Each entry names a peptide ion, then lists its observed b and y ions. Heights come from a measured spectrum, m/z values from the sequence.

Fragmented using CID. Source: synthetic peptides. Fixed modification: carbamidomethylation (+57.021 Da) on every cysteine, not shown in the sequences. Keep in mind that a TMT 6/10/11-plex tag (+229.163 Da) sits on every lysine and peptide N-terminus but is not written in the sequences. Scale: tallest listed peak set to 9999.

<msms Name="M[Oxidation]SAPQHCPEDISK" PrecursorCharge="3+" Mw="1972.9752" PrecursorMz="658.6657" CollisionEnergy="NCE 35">
<mz>377.206 463.308 535.275 576.392 577.768 607.805 632.328 642.289 691.419 699.803 720.361 756.345 760.386 799.861 820.461 897.445 917.514 1057.476 1077.545</mz>
<ab>666 2444 889 2221 555 1000 889 889 1222 1999 555 1222 2221 333 333 1333 9999 444 778</ab>
<assignment>"b1" "y2" "b3" "y3" "b8++" "y8++" "b4" "b9++" "y4" "b10++" "y10++" "b11++" "b5" "b12++" "y5" "b6" "y6" "b7" "y7"</assignment>
</msms>

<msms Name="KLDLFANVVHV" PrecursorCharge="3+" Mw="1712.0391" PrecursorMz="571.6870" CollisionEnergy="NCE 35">
<mz>255.145 354.214 408.273 449.761 538.349 630.889 680.424 729.958 798.487 898.515</mz>
<ab>1300 200 1600 100 1800 3501 7299 9999 100 400</ab>
<assignment>"y2" "y3" "b3++" "y8++" "b5++" "b7++" "b8++" "b9++" "b10++" "y8"</assignment>
</msms>

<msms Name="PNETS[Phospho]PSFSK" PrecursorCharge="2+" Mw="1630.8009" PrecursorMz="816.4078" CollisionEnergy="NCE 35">
<mz>376.276 441.266 463.308 531.757 570.308 610.376 653.300 671.356 697.408 794.461 838.355 961.459 1062.507 1169.508 1256.540 1305.593</mz>
<ab>1100 300 900 100 1000 700 200 900 300 9999 100 200 400 200 200 100</ab>
<assignment>"y1" "b2" "y2" "y7++" "b3" "y3" "y9++" "b4" "y4" "y5" "b5" "y6" "y7" "b8" "b9" "y9"</assignment>
</msms>

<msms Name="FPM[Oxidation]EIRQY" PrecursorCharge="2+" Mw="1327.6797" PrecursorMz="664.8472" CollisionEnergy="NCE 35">
<mz>310.140 377.239 466.241 476.731 510.281 574.310 579.325 621.327 708.367 750.369 855.403 863.453 952.456 1019.555</mz>
<ab>200 6000 400 400 3300 1999 9999 300 200 5497 100 1100 5698 200</ab>
<assignment>"y2" "b1" "y3" "y7++" "b6++" "b7++" "y4" "b3" "y5" "b4" "y6" "b5" "y7" "b6"</assignment>
</msms>

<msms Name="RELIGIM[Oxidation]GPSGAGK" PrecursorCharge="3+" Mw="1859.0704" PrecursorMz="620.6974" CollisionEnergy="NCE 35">
<mz>373.224 376.276 399.755 401.735 433.297 456.297 475.252 504.334 529.815 558.326 561.356 606.852 648.388 650.368 678.879 714.398 741.482 745.441 802.462 911.588</mz>
<ab>4284 1428 1428 2856 9999 4284 1428 4284 5712 5712 8568 1428 4284 2856 1428 2856 1428 4284 7143 2856</ab>
<assignment>"y6++" "y1" "b5++" "y7++" "y2" "b6++" "y8++" "y3" "b7++" "b8++" "y4" "b9++" "y5" "b10++" "b11++" "b12++" "b4" "y6" "y7" "b6"</assignment>
</msms>

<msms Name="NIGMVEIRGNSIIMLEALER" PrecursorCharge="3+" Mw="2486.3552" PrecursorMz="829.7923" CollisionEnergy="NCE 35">
<mz>344.213 417.246 457.297 488.283 514.319 571.831 600.342 617.325 645.359 657.364 700.880 730.409 744.428 751.411 757.422 807.953 813.964 861.450 872.475 873.470 879.484 922.009 936.026 974.534 986.554 987.529 1000.547 1016.040 1036.066 1072.582 1087.618 1092.608 1142.655 1157.129 1174.650 1288.693 1345.714</mz>
<ab>1212 152 757 2273 757 1212 303 757 1666 454 757 757 2273 454 1061 9999 3484 1212 757 7118 3635 757 2273 1666 1212 1061 6059 3484 3332 2273 757 1061 152 3789 606 303 1212</ab>
<assignment>"b1" "y3" "b2" "y4" "b3" "b8++" "b9++" "y5" "b4" "b10++" "b11++" "y6" "b5" "y13++" "b12++" "y14++" "b13++" "y7" "y15++" "b6" "b14++" "y16++" "b15++" "y8" "b7" "y17++" "b16++" "y18++" "b17++" "y19++" "y9" "b18++" "b8" "b19++" "y10" "y11" "y12"</assignment>
</msms>

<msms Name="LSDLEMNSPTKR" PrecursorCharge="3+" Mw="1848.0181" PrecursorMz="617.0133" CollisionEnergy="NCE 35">
<mz>175.119 266.692 343.254 365.742 409.258 430.286 466.280 532.377 545.313 596.321 633.424 652.863 658.397 710.377 730.477 753.893 787.440 817.509 837.960 918.480 931.552 1032.523 1062.593 1119.555</mz>
<ab>100 100 900 500 800 500 1400 8300 5800 8197 300 9999 1200 700 800 3401 4899 500 3100 900 300 600 200 300</ab>
<assignment>"y1" "y2++" "b1" "y4++" "y5++" "b2" "y6++" "y2" "b3" "y8++" "y3" "y9++" "b4" "y10++" "y4" "y11++" "b5" "y5" "b11++" "b6" "y6" "b7" "y7" "b8"</assignment>
</msms>

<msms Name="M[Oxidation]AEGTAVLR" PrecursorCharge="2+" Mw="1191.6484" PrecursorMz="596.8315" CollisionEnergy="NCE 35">
<mz>175.119 229.658 280.182 288.203 377.206 387.271 408.732 448.243 458.309 559.356 577.285 616.378 634.307 735.354 745.420 806.392 816.457 905.460 1018.544</mz>
<ab>2917 3230 104 1666 3230 729 208 1459 2500 1459 7084 9999 521 1459 2187 4687 9062 7289 7602</ab>
<assignment>"y1" "y4++" "y5++" "y2" "b1" "y3" "y8++" "b2" "y4" "y5" "b3" "y6" "b4" "b5" "y7" "b6" "y8" "b7" "b8"</assignment>
</msms>

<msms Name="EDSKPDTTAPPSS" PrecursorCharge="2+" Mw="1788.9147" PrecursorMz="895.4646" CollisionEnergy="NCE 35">
<mz>290.135 359.213 387.187 458.225 474.240 565.808 616.332 658.848 660.320 666.856 702.375 750.901 799.427 842.943 872.400 918.530 1130.609 1229.657 1231.657 1316.690 1332.705 1403.742 1431.716</mz>
<ab>600 200 4099 600 1100 6000 200 100 400 1800 9999 3000 1400 5400 800 1400 2400 100 200 1000 600 6098 300</ab>
<assignment>"y3" "b1" "y4" "y5" "b2" "b6++" "b7++" "y11++" "y7" "b8++" "b9++" "b10++" "b11++" "b12++" "y9" "b4" "b6" "y10" "b7" "y11" "b8" "b9" "y12"</assignment>
</msms>

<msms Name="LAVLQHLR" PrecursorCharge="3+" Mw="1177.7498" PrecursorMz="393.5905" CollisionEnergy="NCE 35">
<mz>175.119 213.135 277.164 288.203 333.706 343.254 383.240 414.291 418.759 425.262 446.284 502.826 513.360 553.320 626.444 666.405 754.502</mz>
<ab>800 1200 300 2099 2199 200 200 2400 100 7201 1200 600 9999 4899 3000 800 1100</ab>
<assignment>"y1" "y3++" "y4++" "y2" "y5++" "b1" "y6++" "b2" "y7++" "y3" "b6++" "b7++" "b3" "y4" "b4" "y5" "b5"</assignment>
</msms>